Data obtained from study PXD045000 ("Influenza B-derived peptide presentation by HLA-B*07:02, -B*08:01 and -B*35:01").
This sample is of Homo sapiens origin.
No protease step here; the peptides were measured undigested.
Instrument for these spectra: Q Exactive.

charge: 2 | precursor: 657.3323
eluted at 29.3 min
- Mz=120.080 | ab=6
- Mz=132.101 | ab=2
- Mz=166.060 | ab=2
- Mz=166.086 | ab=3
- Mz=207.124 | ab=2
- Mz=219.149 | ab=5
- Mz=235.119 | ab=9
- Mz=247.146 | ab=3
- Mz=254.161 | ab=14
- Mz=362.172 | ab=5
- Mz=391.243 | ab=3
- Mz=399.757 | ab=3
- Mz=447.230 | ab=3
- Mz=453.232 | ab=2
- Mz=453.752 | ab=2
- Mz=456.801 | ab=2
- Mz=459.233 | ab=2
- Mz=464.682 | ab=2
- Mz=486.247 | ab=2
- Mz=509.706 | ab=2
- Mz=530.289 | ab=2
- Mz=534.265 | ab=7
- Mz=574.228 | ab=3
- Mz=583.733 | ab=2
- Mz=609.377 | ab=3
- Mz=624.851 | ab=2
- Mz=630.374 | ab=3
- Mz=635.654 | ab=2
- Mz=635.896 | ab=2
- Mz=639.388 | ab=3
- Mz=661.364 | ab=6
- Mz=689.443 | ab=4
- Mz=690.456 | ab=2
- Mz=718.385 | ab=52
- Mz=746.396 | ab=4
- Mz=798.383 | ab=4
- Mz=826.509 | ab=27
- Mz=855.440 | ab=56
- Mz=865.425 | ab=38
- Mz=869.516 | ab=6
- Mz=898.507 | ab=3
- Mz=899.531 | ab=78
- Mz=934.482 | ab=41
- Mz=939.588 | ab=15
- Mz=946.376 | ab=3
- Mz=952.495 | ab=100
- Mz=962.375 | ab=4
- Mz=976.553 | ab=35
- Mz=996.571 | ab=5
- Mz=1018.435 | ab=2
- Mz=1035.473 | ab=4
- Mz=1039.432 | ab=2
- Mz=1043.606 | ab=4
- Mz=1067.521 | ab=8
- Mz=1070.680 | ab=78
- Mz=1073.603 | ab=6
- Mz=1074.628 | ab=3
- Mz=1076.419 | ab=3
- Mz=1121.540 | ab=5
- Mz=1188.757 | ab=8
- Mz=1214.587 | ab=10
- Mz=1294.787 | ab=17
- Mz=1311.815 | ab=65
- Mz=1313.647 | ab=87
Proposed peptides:
1. VFDPHGTLSGGAR: 0.99
Calculated mass: 1312.6524 Da; Intensity explained: 34%; Cleavages seen: 7 of 12; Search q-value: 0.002; Protein: Structural maintenance of chromosomes protein 2 (SMC2, O95347); Location: 656-668; Protein's organism: Homo sapiens
Identified fragments:
ion	m/z
imm(F)	120.080
a2	219.149
b2	247.146
b3	362.172
y5	447.230
y11(2+)	534.265
y7	661.364
y8	718.385
y9	855.440
y10-H2O	934.482
y10	952.495
y11	1067.521
b12-H2O	1121.540
y12	1214.587